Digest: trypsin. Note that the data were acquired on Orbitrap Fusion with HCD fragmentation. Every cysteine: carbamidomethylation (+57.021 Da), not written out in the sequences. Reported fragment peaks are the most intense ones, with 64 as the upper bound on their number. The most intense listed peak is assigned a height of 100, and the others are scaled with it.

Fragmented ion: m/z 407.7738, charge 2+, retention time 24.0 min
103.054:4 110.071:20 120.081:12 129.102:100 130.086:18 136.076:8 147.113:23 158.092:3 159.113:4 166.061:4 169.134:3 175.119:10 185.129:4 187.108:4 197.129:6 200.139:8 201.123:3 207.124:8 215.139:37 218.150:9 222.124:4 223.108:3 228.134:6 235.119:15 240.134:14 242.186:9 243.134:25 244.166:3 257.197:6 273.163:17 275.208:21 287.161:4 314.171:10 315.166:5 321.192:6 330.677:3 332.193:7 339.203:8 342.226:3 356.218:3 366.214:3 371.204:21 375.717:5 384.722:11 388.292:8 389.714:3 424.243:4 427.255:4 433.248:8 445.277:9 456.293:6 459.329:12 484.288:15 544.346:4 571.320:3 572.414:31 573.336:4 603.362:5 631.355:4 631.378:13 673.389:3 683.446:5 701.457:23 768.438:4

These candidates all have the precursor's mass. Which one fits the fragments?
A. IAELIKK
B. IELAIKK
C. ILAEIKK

Choice B, IELAIKK. Tally of matched b and y ions: 7 for A, 9 for B and 5 for C.

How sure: confident, 99%
Annotation: y1 at 147.113; y2 at 275.208; y3 at 388.292; y4 at 459.329; y5 at 572.414; y6 at 701.457; b2 at 243.134; b3 at 356.218; b4 at 427.255; y1-18 at 129.102; y1-17 at 130.086; y2-18 at 257.197; y6-18 at 683.446; y6-18^2+ at 342.226; a2 at 215.139; int. ELA at 314.171